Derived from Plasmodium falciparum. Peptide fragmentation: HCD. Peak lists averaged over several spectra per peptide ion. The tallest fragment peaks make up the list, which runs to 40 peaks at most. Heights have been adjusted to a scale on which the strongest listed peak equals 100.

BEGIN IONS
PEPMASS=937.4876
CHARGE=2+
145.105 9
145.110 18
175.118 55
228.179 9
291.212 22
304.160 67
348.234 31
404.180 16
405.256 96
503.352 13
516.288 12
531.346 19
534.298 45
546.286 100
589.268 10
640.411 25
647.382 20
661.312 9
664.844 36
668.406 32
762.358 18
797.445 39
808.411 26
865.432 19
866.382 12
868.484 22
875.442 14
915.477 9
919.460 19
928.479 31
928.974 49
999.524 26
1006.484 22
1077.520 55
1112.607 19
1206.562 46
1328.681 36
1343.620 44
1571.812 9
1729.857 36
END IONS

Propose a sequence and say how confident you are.
(itraq4)-NK(itraq4)HEAMITDLEER
Estimated probability: 0.99
Competing matches: none close

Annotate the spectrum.
546.286 is y4+; 304.160 is y2+; 175.118 is y1+; 1077.520 is y9+; 928.974 is precursor-NH3++; 1206.562 is y10+; 1343.620 is y11+; 797.445 is b4+; 664.844 is b9++; 1328.681 is b9+; 668.406 is b3+; 928.479 is precursor-H2O++; 808.411 is y12++; 999.524 is b6+; 640.411 is a3+; 1006.484 is y8+; 868.484 is b5+; 1112.607 is b7+; 531.346 is b2+; 145.110 is tag ion; 762.358 is y6+; 875.442 is y7+; 503.352 is a2+; 661.312 is y5+